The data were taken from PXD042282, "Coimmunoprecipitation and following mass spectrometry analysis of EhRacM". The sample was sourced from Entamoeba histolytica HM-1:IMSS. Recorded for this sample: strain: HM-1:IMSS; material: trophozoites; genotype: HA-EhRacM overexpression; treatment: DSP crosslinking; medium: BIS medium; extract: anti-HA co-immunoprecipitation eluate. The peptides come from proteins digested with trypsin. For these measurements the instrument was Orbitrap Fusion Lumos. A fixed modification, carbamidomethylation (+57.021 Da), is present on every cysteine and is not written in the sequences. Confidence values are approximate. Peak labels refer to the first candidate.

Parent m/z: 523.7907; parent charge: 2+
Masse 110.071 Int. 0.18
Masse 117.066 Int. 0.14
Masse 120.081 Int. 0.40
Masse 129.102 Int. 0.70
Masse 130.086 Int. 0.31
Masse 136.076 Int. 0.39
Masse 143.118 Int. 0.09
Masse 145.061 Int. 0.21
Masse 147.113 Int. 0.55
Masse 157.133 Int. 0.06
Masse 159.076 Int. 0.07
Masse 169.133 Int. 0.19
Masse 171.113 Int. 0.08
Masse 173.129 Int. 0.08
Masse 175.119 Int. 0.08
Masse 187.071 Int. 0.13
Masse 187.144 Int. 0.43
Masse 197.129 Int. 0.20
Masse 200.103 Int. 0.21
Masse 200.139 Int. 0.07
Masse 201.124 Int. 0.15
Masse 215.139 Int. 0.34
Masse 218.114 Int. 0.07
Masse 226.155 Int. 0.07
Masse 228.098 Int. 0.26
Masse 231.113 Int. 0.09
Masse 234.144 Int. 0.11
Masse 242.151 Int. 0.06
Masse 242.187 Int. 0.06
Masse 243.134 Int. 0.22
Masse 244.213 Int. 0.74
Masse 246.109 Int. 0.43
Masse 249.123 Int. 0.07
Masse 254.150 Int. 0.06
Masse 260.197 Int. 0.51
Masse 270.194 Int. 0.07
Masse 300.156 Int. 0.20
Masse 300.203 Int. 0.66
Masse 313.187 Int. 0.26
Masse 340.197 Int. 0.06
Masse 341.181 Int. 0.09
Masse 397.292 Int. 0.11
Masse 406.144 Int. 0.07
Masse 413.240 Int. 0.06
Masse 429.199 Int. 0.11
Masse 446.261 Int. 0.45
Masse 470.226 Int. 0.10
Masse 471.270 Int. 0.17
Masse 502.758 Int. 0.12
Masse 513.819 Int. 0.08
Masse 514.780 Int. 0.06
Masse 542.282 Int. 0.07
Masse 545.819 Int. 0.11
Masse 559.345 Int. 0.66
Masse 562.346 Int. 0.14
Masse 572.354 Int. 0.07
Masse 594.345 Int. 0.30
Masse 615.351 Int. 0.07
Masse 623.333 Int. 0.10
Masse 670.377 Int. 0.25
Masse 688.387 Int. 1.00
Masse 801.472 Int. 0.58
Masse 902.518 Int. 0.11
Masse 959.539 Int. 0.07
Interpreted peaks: {"y(1)": 147.11, "y(2)": 260.20, "y(4)": 446.26, "y(5)": 559.35, "y(6)": 688.39, "y(7)": 801.47, "y(8)": 902.52, "y(9)": 959.54, "b(2)": 145.06, "b(3)": 246.11, "y(1)-H2O": 129.10, "y(1)-NH3": 130.09, "y(2)-H2O": 242.19, "y(6)-H2O": 670.38, "y(9)-H2O++": 471.27, "b(3)-H2O": 228.10, "b(4)-H2O": 341.18, "b(5)-H2O": 470.23, "a(2)": 117.07, "a(3)": 218.11, "precursor-H2O++": 514.78, "int IG-CO": 143.12, "int GT": 159.08, "int IG": 171.11, "int GE": 187.07, "int TL-CO": 187.14, "int TL-H2O": 197.13, "int TL": 215.14, "int LE": 243.13, "int EIG": 300.16, "int LEIG": 413.24, "int EIGE": 429.20}
Hits: {"SGTLEIGELK": 0.99}
Formula: C45H79N11O17 | Calculated mass: 1045.5655 Da | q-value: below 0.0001 | Protein's organism: Entamoeba histolytica